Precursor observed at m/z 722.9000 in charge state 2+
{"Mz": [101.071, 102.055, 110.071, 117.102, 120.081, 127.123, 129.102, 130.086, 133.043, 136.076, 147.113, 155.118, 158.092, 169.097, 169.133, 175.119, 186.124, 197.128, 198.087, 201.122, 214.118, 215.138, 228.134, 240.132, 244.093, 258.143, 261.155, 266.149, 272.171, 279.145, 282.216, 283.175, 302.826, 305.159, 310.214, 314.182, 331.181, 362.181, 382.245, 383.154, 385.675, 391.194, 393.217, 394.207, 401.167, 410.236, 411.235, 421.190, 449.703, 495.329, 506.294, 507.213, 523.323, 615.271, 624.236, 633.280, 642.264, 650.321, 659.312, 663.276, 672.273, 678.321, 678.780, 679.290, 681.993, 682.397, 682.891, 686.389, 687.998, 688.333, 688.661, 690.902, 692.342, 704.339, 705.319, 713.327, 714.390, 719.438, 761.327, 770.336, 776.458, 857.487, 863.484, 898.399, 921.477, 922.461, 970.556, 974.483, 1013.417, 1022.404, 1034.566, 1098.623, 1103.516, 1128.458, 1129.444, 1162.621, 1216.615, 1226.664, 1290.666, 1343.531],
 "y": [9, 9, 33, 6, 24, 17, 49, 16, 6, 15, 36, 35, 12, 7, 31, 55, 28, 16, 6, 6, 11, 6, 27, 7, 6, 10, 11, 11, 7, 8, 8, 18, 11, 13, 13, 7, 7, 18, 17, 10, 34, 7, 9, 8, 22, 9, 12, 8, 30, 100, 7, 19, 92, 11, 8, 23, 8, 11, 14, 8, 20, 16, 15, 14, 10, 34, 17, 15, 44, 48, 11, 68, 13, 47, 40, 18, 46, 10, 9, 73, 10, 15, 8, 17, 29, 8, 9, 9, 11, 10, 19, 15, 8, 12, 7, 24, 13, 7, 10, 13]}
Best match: [Delta:H(2)C(2)]-KQQISLATQM[Oxidation]VR (confidence 60%); or something else (confidence 40%)
Interpreted peaks:
y1	175.119
y5	650.321
y8	921.477
y9	1034.566
y10	1162.621
y11	1290.666
b1	155.118
b2	283.175
b3	411.235
y1-NH3	158.092
y6-NH3	704.339
y10-CH4SO	1098.623
b2-NH3	266.149
b3-H2O	393.217
b3-NH3	394.207
a1	127.123
precursor-CH4SO++	690.902
precursor-NH3++	714.390
imm Q	101.071

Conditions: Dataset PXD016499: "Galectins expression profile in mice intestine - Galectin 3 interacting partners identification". Species of origin: Mus musculus. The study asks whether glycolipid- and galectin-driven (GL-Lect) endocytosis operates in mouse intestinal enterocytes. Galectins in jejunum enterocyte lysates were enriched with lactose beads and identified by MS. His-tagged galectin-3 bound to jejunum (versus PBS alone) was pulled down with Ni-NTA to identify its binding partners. Recorded for this sample: strain: C57BL/6; material: jejunum enterocytes. Peptides were generated by digestion with trypsin. The data were collected using HCD fragmentation.